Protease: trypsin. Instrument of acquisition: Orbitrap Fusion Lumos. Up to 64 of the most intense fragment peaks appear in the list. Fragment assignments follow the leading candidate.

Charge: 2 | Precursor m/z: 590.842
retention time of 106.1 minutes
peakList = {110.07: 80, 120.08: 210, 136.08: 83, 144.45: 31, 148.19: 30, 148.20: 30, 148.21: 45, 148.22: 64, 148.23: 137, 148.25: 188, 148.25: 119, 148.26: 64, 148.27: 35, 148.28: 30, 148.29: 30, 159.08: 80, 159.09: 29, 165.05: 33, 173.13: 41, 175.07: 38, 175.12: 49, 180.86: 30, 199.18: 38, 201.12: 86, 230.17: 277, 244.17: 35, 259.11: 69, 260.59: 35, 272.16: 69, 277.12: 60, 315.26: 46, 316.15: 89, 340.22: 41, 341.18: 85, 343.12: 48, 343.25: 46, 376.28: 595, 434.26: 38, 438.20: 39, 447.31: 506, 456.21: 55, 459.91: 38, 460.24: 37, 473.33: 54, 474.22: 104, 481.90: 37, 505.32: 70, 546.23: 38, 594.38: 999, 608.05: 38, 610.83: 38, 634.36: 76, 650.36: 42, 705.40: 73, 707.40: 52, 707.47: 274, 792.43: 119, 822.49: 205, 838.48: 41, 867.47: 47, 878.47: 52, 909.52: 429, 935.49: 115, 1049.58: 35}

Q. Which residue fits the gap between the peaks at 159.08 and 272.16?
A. For a gap of 113.08, the match is leucine or isoleucine (L/I), with residue mass 113.08.

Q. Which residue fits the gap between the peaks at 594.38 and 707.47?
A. The observed gap, 113.09, agrees with the residue mass of leucine or isoleucine (L/I), 113.08.

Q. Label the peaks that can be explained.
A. imm. F (120.08), b2 (159.08), int. IS-CO (173.13), int. IS (201.12), whole tag (230.17), a3 (244.17), b3 (272.16), int. ISD (316.15), b4-H2O (341.18), y1 (376.28), y2 (447.31), b5-H2O (456.21), b5 (474.22), y3 (594.38), y4 (707.47), y5 (822.49), y6 (909.52)

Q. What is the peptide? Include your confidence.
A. TGISDIFAK[TMT6plex]
Assignment confidence: almost certain

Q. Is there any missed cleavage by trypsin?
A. None were missed.

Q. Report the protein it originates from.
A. Nucleolin (NCL, A0ABI7ZIZ4), residues 369 to 377.

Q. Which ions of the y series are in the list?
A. y1, y2, y3, y4, y5 and y6.

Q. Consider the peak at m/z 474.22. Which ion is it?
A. m/z 474.22 is identified as b5, representing the first 5 residues (TGISD), charge 1+.